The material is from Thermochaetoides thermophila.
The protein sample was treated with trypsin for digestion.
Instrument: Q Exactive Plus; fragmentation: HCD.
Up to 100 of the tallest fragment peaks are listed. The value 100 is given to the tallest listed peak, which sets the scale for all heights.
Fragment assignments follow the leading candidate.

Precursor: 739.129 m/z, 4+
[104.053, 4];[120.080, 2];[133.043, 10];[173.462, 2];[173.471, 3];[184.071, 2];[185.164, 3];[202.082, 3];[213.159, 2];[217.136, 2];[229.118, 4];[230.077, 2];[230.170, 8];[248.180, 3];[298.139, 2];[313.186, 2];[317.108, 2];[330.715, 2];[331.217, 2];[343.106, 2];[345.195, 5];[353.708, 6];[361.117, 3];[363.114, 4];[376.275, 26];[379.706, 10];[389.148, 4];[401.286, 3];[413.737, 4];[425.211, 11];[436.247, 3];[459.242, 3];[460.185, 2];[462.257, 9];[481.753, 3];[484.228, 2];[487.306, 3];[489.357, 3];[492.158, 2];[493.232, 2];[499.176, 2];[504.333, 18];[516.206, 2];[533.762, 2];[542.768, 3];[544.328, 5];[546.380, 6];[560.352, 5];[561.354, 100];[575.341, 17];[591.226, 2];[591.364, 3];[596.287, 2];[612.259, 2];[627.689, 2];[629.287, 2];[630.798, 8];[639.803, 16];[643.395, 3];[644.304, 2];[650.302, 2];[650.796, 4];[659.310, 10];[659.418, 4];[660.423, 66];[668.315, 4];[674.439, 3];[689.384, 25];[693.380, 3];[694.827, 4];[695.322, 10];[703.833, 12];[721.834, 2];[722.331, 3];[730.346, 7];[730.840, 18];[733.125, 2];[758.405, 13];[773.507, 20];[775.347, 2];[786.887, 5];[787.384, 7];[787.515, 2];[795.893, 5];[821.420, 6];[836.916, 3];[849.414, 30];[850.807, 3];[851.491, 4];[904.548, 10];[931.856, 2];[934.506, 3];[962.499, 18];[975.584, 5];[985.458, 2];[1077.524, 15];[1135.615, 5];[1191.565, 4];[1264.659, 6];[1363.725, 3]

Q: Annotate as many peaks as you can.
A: 376.275 y1 +K(+229.16), 504.333 y2 +Q, 561.354 y3 +G, 660.423 y4 +V, 330.715 y4++, 773.507 y5 +I, 904.548 y6 +M, 975.584 y7 +A, 1135.615 y8 +C(+57.02), 1264.659 y9 +E, 1363.725 y10 +V, 331.217 b1 +(+229.16)-T, 462.257 b2 +M, 575.341 b3 +L, 689.384 b4 +N, 849.414 b5 +C(+57.02), 962.499 b6 +I, 1077.524 b7 +D, 1191.565 b8 +N, 487.306 y2-NH3, 544.328 y3-NH3, 643.395 y4-NH3, 821.420 a5, 934.506 a6, 184.071 internal NS-H2O, 185.164 internal LV-CO, 202.082 internal NS, 213.159 internal LV, 229.118 internal ID, 230.077 internal DN, 313.186 internal GAAL, 317.108 internal DNS, 343.106 internal EC(+57.02)A-H2O, 361.117 internal EC(+57.02)A, 363.114 internal C(+57.02)AM, 389.148 internal C(+57.02)ID, 460.185 internal VEC(+57.02)A, 492.158 internal EC(+57.02)AM, 104.053 Imm-M, 133.043 Imm-C(cam), 230.170 whole tag

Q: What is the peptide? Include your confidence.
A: (+229.16)-TMLNC(+57.02)IDNSGAALVEC(+57.02)AMIVGQK(+229.16)
Est. probability: 0.99

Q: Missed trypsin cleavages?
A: Count: 0.

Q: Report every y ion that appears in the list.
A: y1, y2, y3, y4, y5, y6, y7, y8, y9 and y10.

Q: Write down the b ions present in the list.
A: b1, b2, b3, b4, b5, b6, b7 and b8.